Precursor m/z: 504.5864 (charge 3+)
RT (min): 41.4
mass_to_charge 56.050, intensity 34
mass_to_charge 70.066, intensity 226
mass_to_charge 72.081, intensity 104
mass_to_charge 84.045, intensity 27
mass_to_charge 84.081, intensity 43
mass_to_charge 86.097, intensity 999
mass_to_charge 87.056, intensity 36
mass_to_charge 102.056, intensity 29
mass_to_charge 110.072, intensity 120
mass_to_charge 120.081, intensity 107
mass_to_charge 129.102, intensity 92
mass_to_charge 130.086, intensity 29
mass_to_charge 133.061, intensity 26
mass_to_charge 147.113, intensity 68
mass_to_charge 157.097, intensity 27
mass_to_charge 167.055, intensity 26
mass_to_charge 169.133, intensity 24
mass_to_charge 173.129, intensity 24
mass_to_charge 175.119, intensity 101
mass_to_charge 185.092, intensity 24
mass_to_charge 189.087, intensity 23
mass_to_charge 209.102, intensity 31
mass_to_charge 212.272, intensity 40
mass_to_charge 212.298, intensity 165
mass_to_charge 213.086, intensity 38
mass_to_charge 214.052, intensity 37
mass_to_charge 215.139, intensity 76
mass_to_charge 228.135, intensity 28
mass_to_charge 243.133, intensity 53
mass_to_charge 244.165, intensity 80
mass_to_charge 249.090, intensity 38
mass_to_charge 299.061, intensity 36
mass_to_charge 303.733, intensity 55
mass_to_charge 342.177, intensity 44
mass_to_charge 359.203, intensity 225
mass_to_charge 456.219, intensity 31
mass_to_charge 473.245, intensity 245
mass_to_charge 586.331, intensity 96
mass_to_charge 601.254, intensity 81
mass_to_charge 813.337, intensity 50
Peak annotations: 86.097 -> immonium L/I, 473.245 -> y4, 70.066 -> immonium P, 359.203 -> y3, 175.119 -> y1, 586.331 -> y5, 601.254 -> b5, 813.337 -> b7, 342.177 -> y3-NH3, 213.086 -> internal-DP, 87.056 -> immonium N, 456.219 -> y4-NH3, 102.056 -> immonium E, 228.135 -> internal-LN, 84.045 -> immonium E-H2O, 157.097 -> internal-PS-CO, 185.092 -> internal-PS
Peptide candidates:
1. AEREDPDLLNPSR (99%)
Formula: C62H102N20O24
Intensity explained: 63%
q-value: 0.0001
Protein: Signal recognition particle protein (ffh, A0ABN9YNE9)
Residues: 395-407
Residues whose order the peaks leave open: A1-D5, P6-D7, P11-S12

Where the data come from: Sample origin: Fructobacillus tropaeoli. Experimental condition: strain: CRL 2034; material: cell-free extract; medium: MRSf; time: 24 h growth; extract: size-exclusion chromatography selenium peak fraction, trypsin digest. Proteins were proteolysed with trypsin. Instrument: Q Exactive HF (fragmentation by HCD).